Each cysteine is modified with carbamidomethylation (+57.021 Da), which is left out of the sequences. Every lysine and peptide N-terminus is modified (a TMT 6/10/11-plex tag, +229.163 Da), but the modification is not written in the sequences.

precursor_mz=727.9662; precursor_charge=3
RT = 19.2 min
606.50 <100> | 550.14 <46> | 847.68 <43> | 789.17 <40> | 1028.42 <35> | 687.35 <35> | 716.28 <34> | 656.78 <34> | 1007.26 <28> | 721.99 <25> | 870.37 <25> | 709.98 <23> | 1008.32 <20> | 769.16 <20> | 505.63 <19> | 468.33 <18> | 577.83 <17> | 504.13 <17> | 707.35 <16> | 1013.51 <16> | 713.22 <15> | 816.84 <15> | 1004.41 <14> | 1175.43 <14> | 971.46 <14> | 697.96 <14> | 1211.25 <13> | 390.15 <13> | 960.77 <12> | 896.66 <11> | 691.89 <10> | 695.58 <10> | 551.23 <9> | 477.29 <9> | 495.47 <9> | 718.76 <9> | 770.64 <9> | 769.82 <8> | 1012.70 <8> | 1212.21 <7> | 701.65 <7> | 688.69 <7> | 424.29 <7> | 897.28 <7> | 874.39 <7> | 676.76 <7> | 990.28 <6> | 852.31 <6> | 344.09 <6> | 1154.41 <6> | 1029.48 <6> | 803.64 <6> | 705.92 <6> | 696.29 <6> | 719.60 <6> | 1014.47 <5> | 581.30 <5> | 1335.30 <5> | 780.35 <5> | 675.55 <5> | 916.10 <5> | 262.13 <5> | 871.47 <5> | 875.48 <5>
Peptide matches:
  CTDYTTGFCCHCQSR (99%)
Modifications: only the fixed ones
Chemical formula: C84[13C]4H133N26[15N]O30S4
Monoisotopic mass: 2180.8699 Da
Mass error: +3.1 ppm
Share of listed intensity explained: 66%
Observed mass: 2180.877 Da
Specificity: one end was not made by the enzyme
Annotated peaks:
y2 262.13
y4 550.14
y5 687.35
y5^2 344.09
y6^2 424.29
y7 1007.26
y7^2 504.13
y8 1154.41
y8^2 577.83
y9 1211.25
y9^2 606.50
y10^2 656.78
y11^2 707.35
y12^2 789.17
b4 769.16
b5 870.37
b6 971.46
b7 1028.42
b8 1175.43
b11^2 816.84
b13^2 960.77
b14^2 1004.41
y7-17 990.28
b5-18 852.31
b7-18^2 505.63
y3 or b1 390.15
y14^2 or b12^2 896.66
parent-18^3 721.99
y4 iso1 551.23
b5 iso1 871.47
y7 iso1 1008.32
b7 iso1 1029.48
y9 iso1 1212.21

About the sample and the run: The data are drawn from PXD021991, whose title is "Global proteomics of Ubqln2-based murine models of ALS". Species listed for the study: Homo sapiens and Mus musculus. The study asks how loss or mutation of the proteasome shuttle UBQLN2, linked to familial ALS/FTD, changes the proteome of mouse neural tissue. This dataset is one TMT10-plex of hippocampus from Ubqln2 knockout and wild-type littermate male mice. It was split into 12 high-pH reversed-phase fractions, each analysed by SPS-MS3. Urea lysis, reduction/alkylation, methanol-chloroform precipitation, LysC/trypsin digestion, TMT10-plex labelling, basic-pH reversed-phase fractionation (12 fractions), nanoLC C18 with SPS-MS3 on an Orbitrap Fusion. The sample: material: hippocampus; tmt channels: Ubqln2 knockout and wild type littermates mixed; method: TMT10-plex SPS-MS3, Orbitrap Fusion; fraction: 2. The proteins were cleaved with trypsin. These are CID spectra. The fragment scans are low resolution (about ±0.5 m/z).